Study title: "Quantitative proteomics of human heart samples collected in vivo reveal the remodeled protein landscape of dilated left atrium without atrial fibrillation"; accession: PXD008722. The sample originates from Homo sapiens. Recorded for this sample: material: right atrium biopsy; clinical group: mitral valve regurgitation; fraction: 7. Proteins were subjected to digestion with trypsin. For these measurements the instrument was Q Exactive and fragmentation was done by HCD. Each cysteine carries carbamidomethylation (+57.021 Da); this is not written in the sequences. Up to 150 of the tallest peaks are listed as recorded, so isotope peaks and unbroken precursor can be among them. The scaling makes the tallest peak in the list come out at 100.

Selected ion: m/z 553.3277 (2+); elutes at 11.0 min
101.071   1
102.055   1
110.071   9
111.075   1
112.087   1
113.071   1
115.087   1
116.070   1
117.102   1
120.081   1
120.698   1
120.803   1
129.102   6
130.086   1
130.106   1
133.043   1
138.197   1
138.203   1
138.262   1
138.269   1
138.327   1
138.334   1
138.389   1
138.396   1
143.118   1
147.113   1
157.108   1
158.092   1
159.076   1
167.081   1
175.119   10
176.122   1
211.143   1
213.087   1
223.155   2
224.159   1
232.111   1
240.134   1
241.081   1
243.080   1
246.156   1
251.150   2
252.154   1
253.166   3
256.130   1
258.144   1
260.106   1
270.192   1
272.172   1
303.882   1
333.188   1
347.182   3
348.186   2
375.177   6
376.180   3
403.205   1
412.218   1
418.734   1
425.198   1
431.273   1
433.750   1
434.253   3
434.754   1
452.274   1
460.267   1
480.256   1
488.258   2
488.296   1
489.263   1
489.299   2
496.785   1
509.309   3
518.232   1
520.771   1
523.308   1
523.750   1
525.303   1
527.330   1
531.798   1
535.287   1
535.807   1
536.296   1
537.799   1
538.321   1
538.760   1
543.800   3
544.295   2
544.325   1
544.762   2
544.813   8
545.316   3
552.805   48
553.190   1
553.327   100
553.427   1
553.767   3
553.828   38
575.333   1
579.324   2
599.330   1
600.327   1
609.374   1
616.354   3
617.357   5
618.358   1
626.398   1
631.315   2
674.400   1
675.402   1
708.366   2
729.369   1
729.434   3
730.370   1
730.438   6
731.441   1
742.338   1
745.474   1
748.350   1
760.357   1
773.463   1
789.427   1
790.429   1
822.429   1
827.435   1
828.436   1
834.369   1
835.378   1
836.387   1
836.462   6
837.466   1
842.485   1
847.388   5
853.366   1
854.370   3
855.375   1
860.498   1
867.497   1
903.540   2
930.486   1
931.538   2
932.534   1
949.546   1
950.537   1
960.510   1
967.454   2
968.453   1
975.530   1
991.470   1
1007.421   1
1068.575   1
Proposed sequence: LRKEVFSAR
Certainty: almost certain
Mods: none
Molecular formula: C49H84N16O13
Mass error: +0.4 ppm
Share of listed intensity explained: 51%
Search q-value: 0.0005
Organism: Homo sapiens
Measured neutral mass: 1104.641 Da
Order not shown by the fragments: none
Explained peaks: imm E 102.055, imm R-17 112.087, imm F 120.081, y1-18 157.108, y1-17 158.092, y1 175.119, y1 iso1 176.122, y2 246.156, b2-17 253.166, b2 270.192, y3 333.188, y7^2+ 418.734, y4 480.256, y8^2+ 496.785, b4 527.330, parent-18^2+ 544.325, parent-17^2+ 544.813, parent-17^2+ iso1 545.316, parent^2+ 553.327, parent^2+ iso1 553.828, y5 579.324, b5-17 609.374, b5 626.398, y6 708.366, a6 745.474, b6 773.463, y7 836.462, y7 iso1 837.466, b7-18 842.485, b7 860.498, a8 903.540, b8 931.538, b8 iso1 932.534, y8-17 975.530